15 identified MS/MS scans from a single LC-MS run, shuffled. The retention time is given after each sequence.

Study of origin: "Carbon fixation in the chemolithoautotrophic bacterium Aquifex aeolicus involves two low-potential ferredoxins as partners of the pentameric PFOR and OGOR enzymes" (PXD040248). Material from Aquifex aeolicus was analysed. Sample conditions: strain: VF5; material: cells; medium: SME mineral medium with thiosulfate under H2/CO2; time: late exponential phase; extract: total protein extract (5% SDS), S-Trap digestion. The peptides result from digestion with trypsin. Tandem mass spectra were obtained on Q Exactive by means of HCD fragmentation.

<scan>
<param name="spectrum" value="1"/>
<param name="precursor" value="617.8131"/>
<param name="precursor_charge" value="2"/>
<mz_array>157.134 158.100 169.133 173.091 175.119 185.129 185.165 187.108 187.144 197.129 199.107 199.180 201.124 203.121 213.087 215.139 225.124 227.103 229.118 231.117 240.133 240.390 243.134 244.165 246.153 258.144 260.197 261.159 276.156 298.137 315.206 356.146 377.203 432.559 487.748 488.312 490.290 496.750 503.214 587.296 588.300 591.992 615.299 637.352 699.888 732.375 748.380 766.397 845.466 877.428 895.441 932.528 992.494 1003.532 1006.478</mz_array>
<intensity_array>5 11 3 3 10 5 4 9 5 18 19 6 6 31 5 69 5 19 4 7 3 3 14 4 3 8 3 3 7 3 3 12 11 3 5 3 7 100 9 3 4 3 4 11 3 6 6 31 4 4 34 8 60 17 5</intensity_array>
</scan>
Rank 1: EIPEEFLTEK 0.99
Assigned peaks:
- 199.107: internal PE-CO
- 215.139: a2
- 225.124: b2-H2O
- 227.103: internal PE
- 243.134: b2
- 258.144: y2-H2O
- 261.159: internal FL
- 276.156: y2
- 356.146: internal PEE
- 377.203: y3
- 487.748: y8-H2O++
- 490.290: y4
- 496.750: y8++
- 503.214: internal PEEF
- 637.352: y5
- 748.380: y6-H2O
- 766.397: y6
- 877.428: y7-H2O
- 895.441: y7
- 992.494: y8
Elution time: 99.4 minutes

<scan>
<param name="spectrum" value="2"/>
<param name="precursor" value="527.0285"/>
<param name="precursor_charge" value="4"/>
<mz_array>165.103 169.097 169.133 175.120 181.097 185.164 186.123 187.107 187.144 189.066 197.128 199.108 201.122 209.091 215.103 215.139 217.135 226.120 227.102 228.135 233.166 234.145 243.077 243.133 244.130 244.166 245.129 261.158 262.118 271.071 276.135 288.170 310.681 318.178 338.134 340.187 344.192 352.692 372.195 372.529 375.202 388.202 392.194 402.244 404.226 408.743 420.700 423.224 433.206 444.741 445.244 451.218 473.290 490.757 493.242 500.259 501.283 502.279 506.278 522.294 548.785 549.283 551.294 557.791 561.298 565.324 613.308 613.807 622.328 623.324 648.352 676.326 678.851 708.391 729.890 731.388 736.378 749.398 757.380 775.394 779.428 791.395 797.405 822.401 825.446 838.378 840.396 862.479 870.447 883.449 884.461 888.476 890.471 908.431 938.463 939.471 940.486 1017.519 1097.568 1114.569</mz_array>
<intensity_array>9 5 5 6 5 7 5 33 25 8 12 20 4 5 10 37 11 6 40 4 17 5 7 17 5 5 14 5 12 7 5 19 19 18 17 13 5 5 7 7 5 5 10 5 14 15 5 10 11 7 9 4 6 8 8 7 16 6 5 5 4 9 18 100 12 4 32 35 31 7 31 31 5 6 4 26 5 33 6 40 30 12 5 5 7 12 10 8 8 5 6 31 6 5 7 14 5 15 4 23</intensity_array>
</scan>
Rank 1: AGKPFFTIEPEIVDKDGNK 0.99
Assigned peaks:
- 169.097: b4-NH3++
- 186.123: internal GK
- 187.107: internal VD-CO
- 187.144: internal TI-CO
- 197.128: internal TI-H2O
- 199.108: internal EP-CO
- 209.091: internal EP-H2O
- 215.103: internal VD
- 215.139: internal TI
- 217.135: internal PF-CO
- 227.102: internal EP
- 243.133: internal IE
- 244.130: y2-NH3
- 245.129: internal PF
- 261.158: y2
- 318.178: y3
- 340.187: internal IEP
- 372.195: y10+++
- 372.529: y10+++ iso1
- 375.202: b7++
- 388.202: y7++
- 392.194: internal PFF
- 433.206: y4
- 444.741: y8++
- 473.290: a5
- 493.242: internal PFFT
- 500.259: y9-H2O++
- 501.283: b5
- 548.785: y10-H2O++
- 549.283: y10-NH3++
- 557.791: y10++
- 561.298: y5
- 613.308: y11-H2O++
- 613.807: y11-H2O++ iso1
- 648.352: b6
- 676.326: y6
- 678.851: y12++
- 731.388: b7-H2O
- 749.398: b7
- 757.380: y7-H2O
- 775.394: y7
- 862.479: b8
- 888.476: y8
- 1017.519: y9
- 1114.569: y10
Elution time: 100.0 minutes

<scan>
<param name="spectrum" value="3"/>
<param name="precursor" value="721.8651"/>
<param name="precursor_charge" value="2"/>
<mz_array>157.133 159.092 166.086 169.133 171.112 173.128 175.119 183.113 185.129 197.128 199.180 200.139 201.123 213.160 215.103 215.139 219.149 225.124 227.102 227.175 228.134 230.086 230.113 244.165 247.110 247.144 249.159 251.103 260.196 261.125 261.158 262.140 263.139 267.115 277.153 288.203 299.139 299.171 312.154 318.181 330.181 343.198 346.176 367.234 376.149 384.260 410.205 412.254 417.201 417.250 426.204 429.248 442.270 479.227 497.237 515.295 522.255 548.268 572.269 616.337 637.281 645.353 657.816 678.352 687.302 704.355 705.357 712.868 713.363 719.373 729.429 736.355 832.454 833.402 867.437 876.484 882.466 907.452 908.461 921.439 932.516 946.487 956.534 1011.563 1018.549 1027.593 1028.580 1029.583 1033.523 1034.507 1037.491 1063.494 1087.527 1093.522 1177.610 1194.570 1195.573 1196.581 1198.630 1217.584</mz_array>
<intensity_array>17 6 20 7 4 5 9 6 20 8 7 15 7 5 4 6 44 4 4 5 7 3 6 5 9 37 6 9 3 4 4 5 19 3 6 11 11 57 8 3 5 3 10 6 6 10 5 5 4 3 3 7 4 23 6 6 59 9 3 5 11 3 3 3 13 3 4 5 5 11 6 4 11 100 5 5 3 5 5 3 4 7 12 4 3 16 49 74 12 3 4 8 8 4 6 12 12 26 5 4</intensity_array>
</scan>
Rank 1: FVYSIPVDPYDK 0.99
Assigned peaks:
- 219.149: a2
- 247.144: b2
- 262.140: y2
- 312.154: internal PVD
- 376.149: internal DPY
- 410.205: b3
- 417.201: y7++
- 479.227: b4-H2O
- 497.237: b4
- 522.255: y4
- 572.269: internal PVDPY
- 637.281: y5
- 687.302: internal PVDPYD
- 736.355: y6
- 833.402: y7
- 946.487: y8
- 1033.523: y9
- 1196.581: y10
Elution time: 123.6 minutes

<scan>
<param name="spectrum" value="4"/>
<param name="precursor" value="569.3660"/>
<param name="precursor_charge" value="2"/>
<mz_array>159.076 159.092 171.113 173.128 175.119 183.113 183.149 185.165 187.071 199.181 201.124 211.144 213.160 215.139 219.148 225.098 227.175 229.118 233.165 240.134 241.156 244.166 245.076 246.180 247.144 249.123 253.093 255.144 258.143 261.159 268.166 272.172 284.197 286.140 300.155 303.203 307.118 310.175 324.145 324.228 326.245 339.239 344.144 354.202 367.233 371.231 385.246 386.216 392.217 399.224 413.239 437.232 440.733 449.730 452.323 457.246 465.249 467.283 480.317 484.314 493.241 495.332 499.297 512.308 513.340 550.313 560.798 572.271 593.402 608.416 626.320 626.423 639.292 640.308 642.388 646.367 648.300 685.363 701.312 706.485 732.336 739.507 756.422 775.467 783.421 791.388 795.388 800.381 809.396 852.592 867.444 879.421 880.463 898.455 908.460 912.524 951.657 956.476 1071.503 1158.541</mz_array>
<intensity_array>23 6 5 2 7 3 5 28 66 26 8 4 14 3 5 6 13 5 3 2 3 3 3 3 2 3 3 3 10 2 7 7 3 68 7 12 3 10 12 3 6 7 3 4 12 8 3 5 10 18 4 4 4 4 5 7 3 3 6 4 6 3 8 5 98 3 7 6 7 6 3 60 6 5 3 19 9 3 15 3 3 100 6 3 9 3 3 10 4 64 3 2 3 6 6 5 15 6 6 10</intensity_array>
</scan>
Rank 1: GEVILLPLGVK 0.99
Assigned peaks:
- 159.076: a2
- 171.113: internal LG
- 183.149: internal LP-CO
- 185.165: internal VI-CO
- 187.071: b2
- 199.181: internal IL-CO
- 201.124: internal EV-CO
- 211.144: internal LP
- 213.160: internal VI
- 227.175: internal IL
- 229.118: internal EV
- 246.180: y2
- 258.143: a3
- 268.166: internal PLG
- 286.140: b3
- 303.203: y3
- 324.228: internal LLP
- 326.245: internal VIL
- 367.233: internal PLGV
- 371.231: a4
- 399.224: b4
- 484.314: a5
- 512.308: b5
- 513.340: y5
- 626.423: y6
- 739.507: y7
- 852.592: y8
- 951.657: y9
Elution time: 126.4 minutes

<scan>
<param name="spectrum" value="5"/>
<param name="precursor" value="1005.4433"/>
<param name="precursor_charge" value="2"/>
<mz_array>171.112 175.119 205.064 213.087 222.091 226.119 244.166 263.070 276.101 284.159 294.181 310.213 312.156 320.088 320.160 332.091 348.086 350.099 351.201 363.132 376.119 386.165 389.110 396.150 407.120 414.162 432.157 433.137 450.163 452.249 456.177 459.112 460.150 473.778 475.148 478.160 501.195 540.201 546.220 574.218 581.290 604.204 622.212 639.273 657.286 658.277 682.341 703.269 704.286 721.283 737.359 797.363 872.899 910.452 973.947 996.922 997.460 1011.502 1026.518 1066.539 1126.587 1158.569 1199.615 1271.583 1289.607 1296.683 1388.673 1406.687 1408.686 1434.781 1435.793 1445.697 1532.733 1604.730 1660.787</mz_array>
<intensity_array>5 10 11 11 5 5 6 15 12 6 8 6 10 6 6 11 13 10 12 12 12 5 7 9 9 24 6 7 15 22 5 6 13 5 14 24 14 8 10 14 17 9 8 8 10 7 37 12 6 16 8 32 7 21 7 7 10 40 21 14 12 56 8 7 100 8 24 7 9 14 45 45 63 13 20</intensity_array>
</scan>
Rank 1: SDM[+15.9949]GASGVMFTLDTETGFK 0.99
Assigned peaks:
- 205.064: internal M[+15.9949]G
- 263.070: internal DM[+15.9949]
- 276.101: internal M[+15.9949]GA
- 294.181: y2
- 320.088: internal DM[+15.9949]G
- 332.091: b3-H2O
- 350.099: b3
- 351.201: y3
- 363.132: internal M[+15.9949]GAS
- 389.110: b4-H2O
- 407.120: b4
- 414.162: b5-CH4SO
- 450.163: a5
- 452.249: y4
- 460.150: b5-H2O
- 478.160: b5
- 501.195: b6-CH4SO
- 581.290: y5
- 604.204: b7-H2O
- 622.212: b7
- 657.286: b8-CH4SO
- 682.341: y6
- 703.269: b8-H2O
- 721.283: b8
- 797.363: y7
- 910.452: y8
- 996.922: precursor-NH3++
- 1011.502: y9
- 1158.569: y10
- 1271.583: y11-H2O
- 1289.607: y11
- 1388.673: y12
- 1445.697: y13
- 1532.733: y14
- 1660.787: y16
Elution time: 130.4 minutes

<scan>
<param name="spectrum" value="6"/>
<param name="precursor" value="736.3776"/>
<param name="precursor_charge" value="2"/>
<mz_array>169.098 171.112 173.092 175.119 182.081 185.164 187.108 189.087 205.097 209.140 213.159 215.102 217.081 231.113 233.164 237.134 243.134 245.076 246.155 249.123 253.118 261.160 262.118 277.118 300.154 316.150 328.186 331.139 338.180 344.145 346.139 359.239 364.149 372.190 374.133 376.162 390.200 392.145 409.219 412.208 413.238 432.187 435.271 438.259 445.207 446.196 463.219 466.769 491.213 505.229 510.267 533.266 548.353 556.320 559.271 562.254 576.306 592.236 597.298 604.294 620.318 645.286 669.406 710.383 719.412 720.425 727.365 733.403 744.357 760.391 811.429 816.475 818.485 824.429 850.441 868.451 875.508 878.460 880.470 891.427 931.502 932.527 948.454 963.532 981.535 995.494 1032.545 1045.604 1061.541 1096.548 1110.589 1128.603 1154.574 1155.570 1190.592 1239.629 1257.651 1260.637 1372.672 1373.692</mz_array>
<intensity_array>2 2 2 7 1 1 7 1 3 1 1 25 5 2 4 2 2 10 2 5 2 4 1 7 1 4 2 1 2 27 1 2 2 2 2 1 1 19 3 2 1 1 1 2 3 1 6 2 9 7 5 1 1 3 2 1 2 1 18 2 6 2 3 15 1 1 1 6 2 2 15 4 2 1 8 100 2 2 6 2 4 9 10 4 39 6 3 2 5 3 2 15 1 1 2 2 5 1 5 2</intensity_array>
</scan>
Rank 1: VDEFLGTLSTAYR 0.99
Assigned peaks:
- 171.112: internal LG
- 173.092: internal TA
- 175.119: y1
- 187.108: a2
- 189.087: internal ST
- 215.102: b2
- 217.081: internal DE-CO
- 233.164: internal FL-CO
- 245.076: internal DE
- 249.123: internal EF-CO
- 261.160: internal FL
- 277.118: internal EF
- 316.150: a3
- 338.180: y2
- 344.145: b3
- 372.190: internal EFL-H2O
- 374.133: internal DEF-H2O
- 390.200: internal EFL
- 392.145: internal DEF
- 409.219: y3
- 463.219: a4
- 491.213: b4
- 505.229: internal DEFL
- 510.267: y4
- 576.306: a5
- 597.298: y5
- 604.294: b5
- 620.318: y11-H2O++
- 710.383: y6
- 727.365: precursor-H2O++
- 744.357: b7-H2O
- 811.429: y7
- 850.441: y8-H2O
- 868.451: y8
- 963.532: y9-H2O
- 981.535: y9
- 1110.589: y10-H2O
- 1128.603: y10
- 1239.629: y11-H2O
- 1257.651: y11
- 1372.672: y12
Elution time: 124.9 minutes

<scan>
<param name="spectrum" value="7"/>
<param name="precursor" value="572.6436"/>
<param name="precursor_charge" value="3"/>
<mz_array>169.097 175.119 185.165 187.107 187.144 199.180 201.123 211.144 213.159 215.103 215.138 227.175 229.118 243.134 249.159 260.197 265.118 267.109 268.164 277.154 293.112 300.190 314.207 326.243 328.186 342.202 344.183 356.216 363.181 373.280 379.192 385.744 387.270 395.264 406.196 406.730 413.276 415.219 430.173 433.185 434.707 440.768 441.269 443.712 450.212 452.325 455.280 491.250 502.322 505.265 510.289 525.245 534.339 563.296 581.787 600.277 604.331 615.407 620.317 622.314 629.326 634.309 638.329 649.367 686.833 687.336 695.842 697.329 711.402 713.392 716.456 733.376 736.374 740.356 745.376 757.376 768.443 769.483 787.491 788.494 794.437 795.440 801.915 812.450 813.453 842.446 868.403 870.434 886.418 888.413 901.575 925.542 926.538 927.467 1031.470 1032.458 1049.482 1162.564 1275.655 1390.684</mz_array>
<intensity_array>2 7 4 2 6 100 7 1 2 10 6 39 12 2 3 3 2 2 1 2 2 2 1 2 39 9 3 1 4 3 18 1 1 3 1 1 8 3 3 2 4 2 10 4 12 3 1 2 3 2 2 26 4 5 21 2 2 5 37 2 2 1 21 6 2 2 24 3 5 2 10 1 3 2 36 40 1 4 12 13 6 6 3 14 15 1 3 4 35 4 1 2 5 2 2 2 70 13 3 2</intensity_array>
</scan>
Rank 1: LIVDLIYEHGISGMR 0.99
Assigned peaks:
- 175.119: y1
- 185.165: internal IV-CO
- 187.107: internal VD-CO
- 199.180: a2
- 201.123: internal IS
- 213.159: internal IV
- 215.103: internal VD
- 227.175: b2
- 229.118: internal DL
- 249.159: internal IY-CO
- 265.118: internal YE-CO
- 267.109: internal EH
- 277.154: internal IY
- 293.112: internal YE
- 326.243: b3
- 328.186: internal IVD
- 342.202: internal DLI
- 363.181: y3
- 379.192: y7++
- 406.196: internal IYE
- 413.276: a4
- 430.173: internal YEH
- 433.185: y4-NH3
- 434.707: y8-H2O++
- 441.269: b4
- 443.712: y8++
- 450.212: y4
- 505.265: internal DLIY
- 525.245: y9++
- 563.296: y5
- 581.787: y10++
- 620.317: y6
- 629.326: y11-H2O++
- 638.329: y11++
- 686.833: y12-H2O++
- 687.336: y12-H2O++ iso1
- 695.842: y12++
- 736.374: y13-H2O++
- 740.356: y7-NH3
- 745.376: y13++
- 757.376: y7
- 801.915: y14++
- 868.403: y8-H2O
- 886.418: y8
- 1031.470: y9-H2O
- 1032.458: y9-NH3
- 1049.482: y9
- 1162.564: y10
- 1275.655: y11
- 1390.684: y12
Likely co-fragmented peptide: KPLISGDTLATLEILK [z=3] - y2 260.197, y3 373.280, b4 452.325, y4 502.322, y5 615.407, b7 711.402, y6 716.456, y7 787.491, b8 812.450
Elution time: 130.4 minutes

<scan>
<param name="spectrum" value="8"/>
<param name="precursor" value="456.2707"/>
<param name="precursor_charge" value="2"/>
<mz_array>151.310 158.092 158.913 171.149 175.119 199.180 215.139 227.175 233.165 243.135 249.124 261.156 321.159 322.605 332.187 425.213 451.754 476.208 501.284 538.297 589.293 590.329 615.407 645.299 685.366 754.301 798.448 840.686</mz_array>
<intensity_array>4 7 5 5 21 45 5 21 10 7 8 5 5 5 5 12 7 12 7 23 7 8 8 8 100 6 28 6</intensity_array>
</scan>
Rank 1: ILFLSYR 0.99
Assigned peaks:
- 158.092: y1-NH3
- 175.119: y1
- 199.180: a2
- 227.175: b2
- 425.213: y3
- 538.297: y4
- 685.366: y5
- 798.448: y6
Elution time: 111.4 minutes

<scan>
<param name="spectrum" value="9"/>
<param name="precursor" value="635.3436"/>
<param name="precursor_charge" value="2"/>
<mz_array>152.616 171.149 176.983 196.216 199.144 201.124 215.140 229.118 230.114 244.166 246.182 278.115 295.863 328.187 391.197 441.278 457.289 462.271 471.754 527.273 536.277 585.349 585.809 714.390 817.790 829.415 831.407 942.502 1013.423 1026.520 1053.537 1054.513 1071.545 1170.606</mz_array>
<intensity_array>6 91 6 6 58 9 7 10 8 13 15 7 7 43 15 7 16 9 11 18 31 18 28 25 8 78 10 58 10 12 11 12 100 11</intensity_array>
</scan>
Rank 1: VVEIDEQGRPK 0.99
Assigned peaks:
- 171.149: a2
- 199.144: b2
- 201.124: internal VE-CO
- 229.118: internal VE
- 244.166: y2
- 328.187: b3
- 457.289: y4
- 471.754: y8++
- 527.273: y9-H2O++
- 536.277: y9++
- 585.349: y5
- 585.809: y10++
- 714.390: y6
- 829.415: y7
- 942.502: y8
- 1026.520: b9
- 1053.537: y9-H2O
- 1054.513: y9-NH3
- 1071.545: y9
- 1170.606: y10
Elution time: 32.0 minutes

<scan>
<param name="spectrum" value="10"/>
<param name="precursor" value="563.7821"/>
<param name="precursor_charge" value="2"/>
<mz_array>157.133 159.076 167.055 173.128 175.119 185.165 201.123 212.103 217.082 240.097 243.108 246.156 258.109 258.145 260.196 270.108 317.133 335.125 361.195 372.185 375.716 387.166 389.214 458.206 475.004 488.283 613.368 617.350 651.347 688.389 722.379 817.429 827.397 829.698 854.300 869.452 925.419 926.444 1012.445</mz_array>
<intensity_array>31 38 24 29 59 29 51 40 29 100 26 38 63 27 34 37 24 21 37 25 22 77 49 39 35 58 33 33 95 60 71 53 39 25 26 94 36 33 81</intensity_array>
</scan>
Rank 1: EQFAYVNQK 0.99
Assigned peaks:
- 240.097: b2-H2O
- 243.108: internal NQ
- 258.109: b2
- 258.145: y2-NH3
- 372.185: y3-NH3
- 387.166: b3-H2O
- 389.214: y3
- 458.206: b4-H2O
- 488.283: y4
- 651.347: y5
- 722.379: y6
- 869.452: y7
Elution time: 48.7 minutes

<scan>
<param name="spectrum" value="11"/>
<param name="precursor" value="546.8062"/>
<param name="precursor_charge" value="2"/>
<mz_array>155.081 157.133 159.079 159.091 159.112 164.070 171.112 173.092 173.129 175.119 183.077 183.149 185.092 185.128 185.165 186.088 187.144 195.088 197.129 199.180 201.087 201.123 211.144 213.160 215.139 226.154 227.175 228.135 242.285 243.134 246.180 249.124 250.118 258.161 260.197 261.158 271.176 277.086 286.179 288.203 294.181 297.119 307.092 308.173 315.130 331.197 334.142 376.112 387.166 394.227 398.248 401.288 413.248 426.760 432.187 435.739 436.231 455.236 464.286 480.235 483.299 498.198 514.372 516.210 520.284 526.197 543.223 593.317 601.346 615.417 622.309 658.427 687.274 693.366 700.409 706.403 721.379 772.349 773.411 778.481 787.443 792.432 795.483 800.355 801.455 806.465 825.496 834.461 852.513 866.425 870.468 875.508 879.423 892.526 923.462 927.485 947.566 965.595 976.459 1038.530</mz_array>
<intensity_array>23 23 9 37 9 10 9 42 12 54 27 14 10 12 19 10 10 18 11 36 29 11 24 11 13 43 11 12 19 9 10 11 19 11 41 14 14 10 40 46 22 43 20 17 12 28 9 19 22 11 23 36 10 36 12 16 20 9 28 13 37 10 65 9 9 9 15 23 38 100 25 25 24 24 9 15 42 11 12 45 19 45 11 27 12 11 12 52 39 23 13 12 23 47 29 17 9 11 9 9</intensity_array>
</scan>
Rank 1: EANYTLILR 0.99
Assigned peaks:
- 173.092: a2
- 175.119: y1
- 183.077: b2-H2O
- 201.087: b2
- 271.176: y2-NH3
- 288.203: y2
- 297.119: b3-H2O
- 315.130: b3
- 401.288: y3
- 514.372: y4
- 615.417: y5
- 778.481: y6
- 892.526: y7
Likely co-fragmented peptide: GALGHWVIIK [z=2] - y2 260.197, b5 436.231, b6 622.309, y5 658.427, b7 721.379, y6 795.483, b8 834.461, y7 852.513, y8 965.595
Elution time: 94.1 minutes

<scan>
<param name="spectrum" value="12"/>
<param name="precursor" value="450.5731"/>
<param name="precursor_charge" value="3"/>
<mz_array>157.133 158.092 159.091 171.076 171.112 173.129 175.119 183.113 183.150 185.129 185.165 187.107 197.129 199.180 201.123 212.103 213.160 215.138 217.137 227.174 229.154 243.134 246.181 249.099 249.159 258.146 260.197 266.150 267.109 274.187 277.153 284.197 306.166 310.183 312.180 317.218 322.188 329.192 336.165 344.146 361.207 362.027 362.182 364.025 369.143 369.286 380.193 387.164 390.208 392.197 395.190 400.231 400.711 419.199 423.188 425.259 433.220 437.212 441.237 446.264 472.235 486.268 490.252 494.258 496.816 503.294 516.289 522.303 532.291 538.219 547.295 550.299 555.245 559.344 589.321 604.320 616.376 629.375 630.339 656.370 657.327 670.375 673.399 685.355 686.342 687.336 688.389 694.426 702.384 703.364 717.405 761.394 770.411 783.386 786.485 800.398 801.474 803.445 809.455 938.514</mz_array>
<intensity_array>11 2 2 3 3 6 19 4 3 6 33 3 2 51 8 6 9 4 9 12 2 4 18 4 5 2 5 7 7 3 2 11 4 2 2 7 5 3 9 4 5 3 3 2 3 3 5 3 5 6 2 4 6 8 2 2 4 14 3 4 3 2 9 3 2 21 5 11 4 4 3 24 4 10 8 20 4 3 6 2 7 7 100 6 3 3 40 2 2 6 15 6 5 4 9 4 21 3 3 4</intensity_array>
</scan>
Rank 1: EHLGLPNVEDVK 0.99
Assigned peaks:
- 229.154: y2-NH3
- 246.181: y2
- 249.099: b2-H2O
- 267.109: b2
- 361.207: y3
- 362.182: b3-H2O
- 380.193: b3
- 392.197: y7-NH3++
- 400.711: y7++
- 419.199: b4-H2O
- 437.212: b4
- 472.235: y4-H2O
- 490.252: y4
- 522.303: a5
- 532.291: b5-H2O
- 550.299: b5
- 589.321: y5
- 685.355: y6-H2O
- 686.342: y6-NH3
- 703.364: y6
- 761.394: b7
- 783.386: y7-NH3
Likely co-fragmented peptide: LIGILTNR [z=2] - y1 175.119, b2 227.174, b3 284.197, y3 390.208, y4 503.294, y5 616.376, y6 673.399, y7 786.485
Elution time: 83.3 minutes

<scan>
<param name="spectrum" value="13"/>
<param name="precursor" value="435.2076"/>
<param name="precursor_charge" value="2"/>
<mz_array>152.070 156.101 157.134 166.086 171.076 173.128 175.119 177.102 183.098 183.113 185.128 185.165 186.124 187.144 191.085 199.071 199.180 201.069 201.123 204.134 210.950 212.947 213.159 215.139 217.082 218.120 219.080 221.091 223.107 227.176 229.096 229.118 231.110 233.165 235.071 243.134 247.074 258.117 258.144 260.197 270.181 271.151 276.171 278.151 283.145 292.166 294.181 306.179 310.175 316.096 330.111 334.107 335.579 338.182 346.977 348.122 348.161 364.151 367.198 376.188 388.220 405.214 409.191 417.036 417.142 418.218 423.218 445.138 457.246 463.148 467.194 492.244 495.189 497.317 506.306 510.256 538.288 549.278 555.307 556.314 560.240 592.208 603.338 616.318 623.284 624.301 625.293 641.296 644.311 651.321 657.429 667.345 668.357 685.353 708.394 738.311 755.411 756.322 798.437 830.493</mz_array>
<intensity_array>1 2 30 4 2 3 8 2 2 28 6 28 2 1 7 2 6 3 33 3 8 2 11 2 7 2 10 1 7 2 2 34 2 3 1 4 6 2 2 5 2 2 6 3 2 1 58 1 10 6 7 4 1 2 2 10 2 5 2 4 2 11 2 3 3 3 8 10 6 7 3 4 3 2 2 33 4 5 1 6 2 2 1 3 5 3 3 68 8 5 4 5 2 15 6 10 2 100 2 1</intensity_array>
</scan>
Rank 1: LDMSEFK 0.99
Assigned peaks:
- 191.085: internal MS-CO
- 199.071: internal SE-H2O
- 201.069: internal MS-H2O
- 201.123: a2
- 217.082: internal SE
- 219.080: internal MS
- 229.118: b2
- 247.074: internal DM
- 276.171: y2-H2O
- 294.181: y2
- 316.096: internal DMS-H2O
- 330.111: internal MSE-H2O
- 334.107: internal DMS
- 348.122: internal MSE
- 364.151: internal SEF
- 405.214: y3-H2O
- 463.148: internal DMSE
- 492.244: y4-H2O
- 495.189: internal MSEF
- 510.256: y4
- 623.284: y5-H2O
- 641.296: y5
- 738.311: y6-H2O
- 756.322: y6
Elution time: 75.7 minutes

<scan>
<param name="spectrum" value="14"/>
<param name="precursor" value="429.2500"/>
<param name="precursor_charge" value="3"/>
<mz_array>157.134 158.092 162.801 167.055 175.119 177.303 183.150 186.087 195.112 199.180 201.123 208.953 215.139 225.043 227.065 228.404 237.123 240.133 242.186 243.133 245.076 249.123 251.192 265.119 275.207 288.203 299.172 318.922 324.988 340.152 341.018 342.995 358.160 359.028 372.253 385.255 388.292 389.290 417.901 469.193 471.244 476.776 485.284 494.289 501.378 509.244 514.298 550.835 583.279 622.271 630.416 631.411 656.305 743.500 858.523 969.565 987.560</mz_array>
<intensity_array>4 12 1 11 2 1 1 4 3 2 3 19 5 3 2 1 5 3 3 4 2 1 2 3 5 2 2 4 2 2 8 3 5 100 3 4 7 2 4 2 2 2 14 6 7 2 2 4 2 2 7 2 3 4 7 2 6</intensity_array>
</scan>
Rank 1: NAIEDLELLKK 0.99
Assigned peaks:
- 158.092: a2
- 186.087: b2
- 251.192: y4++
- 275.207: y2
- 299.172: b3
- 340.152: internal IED-H2O
- 358.160: internal IED
- 372.253: y6++
- 388.292: y3
- 471.244: internal IEDL
- 485.284: y8-H2O++
- 494.289: y8++
- 501.378: y4
- 550.835: y9++
- 630.416: y5
- 743.500: y6
- 858.523: y7
- 969.565: y8-H2O
- 987.560: y8
Elution time: 101.1 minutes

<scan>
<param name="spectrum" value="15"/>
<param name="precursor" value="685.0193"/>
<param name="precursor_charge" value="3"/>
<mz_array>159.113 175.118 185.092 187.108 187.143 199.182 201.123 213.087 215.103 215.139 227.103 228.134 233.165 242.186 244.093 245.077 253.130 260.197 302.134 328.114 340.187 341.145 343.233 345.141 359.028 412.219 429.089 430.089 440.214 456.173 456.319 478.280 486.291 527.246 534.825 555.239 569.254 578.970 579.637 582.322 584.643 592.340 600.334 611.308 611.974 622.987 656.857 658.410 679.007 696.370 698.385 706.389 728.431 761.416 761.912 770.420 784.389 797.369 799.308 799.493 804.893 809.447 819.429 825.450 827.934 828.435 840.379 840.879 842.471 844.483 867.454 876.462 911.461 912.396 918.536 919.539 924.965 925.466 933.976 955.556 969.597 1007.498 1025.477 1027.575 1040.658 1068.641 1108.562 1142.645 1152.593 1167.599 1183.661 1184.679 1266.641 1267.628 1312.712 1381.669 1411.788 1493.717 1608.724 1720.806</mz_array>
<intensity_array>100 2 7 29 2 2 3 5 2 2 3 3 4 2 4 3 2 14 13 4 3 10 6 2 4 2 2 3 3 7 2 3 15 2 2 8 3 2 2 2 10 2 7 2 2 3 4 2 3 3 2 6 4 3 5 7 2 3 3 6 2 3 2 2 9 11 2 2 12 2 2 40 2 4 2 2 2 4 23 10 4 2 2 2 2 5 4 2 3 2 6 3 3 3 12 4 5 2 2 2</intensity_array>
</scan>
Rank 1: SVDPDQVEDILNKNPEIK 0.99
Assigned peaks:
- 159.113: a2
- 185.092: internal DP-CO
- 187.108: b2
- 213.087: internal DP
- 215.103: internal VD
- 227.103: internal PE
- 228.134: internal QV
- 242.186: y2-H2O
- 244.093: internal DQ
- 245.077: internal ED
- 260.197: y2
- 302.134: b3
- 328.114: internal DPD
- 340.187: internal PEI
- 341.145: internal PDQ
- 440.214: internal PDQV
- 456.173: internal DPDQ
- 478.280: y8++
- 486.291: y4
- 534.825: y9++
- 569.254: internal PDQVE
- 582.322: y5-H2O
- 584.643: y15+++
- 592.340: y10++
- 600.334: y5
- 622.987: y16+++
- 656.857: y11++
- 706.389: y12++
- 728.431: y6
- 761.416: y13-H2O++
- 761.912: y13-NH3++
- 770.420: y13++
- 784.389: b14++
- 819.429: y14-NH3++
- 825.450: y7-NH3
- 827.934: y14++
- 828.435: y14++ iso1
- 842.471: y7
- 867.454: y15-H2O++
- 876.462: y15++
- 924.965: y16-H2O++
- 925.466: y16-NH3++
- 933.976: y16++
- 955.556: y8
- 1068.641: y9
- 1183.661: y10
- 1312.712: y11
- 1411.788: y12
Elution time: 117.6 minutes